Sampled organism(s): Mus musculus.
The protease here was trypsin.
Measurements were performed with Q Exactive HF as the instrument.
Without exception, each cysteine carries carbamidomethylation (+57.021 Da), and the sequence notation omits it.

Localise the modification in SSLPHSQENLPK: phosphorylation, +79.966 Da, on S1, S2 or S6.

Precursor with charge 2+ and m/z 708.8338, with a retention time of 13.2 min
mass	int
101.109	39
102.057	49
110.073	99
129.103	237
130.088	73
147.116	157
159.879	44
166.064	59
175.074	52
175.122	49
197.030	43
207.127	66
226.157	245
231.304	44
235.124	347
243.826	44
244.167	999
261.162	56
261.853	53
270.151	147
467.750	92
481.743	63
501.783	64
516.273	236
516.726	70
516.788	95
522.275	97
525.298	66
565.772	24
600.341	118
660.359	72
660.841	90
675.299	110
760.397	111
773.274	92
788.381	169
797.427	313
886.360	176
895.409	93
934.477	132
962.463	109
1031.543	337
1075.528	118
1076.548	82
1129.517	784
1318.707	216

The modified site is S6, giving SSLPHS(ph)QENLPK. Compatible with b5 at 522.275, y7 at 895.409 and y9 at 1129.517: S6. Not compatible: S2. Placement on S6 fits b5 at 522.275, y7 at 895.409 and y9 at 1129.517; placement on S1 does not.

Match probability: 99%
Annotated peaks:
147.116: y1
244.167: y2
600.341: y5
895.409: y7
516.726: y8++
1129.517: y9
175.074: b2
522.275: b5
129.103: y1-H2O
130.088: y1-NH3
226.157: y2-H2O
797.427: y7-H3PO4
934.477: y8-H3PO4
467.750: y8-H3PO4++
1031.543: y9-H3PO4
516.273: y9-H3PO4++
270.151: b3-H2O
962.463: b9-H3PO4
1075.528: b10-H3PO4
773.274: int PHS(ph)QEN
101.109: immonium K
102.057: immonium E
110.073: immonium H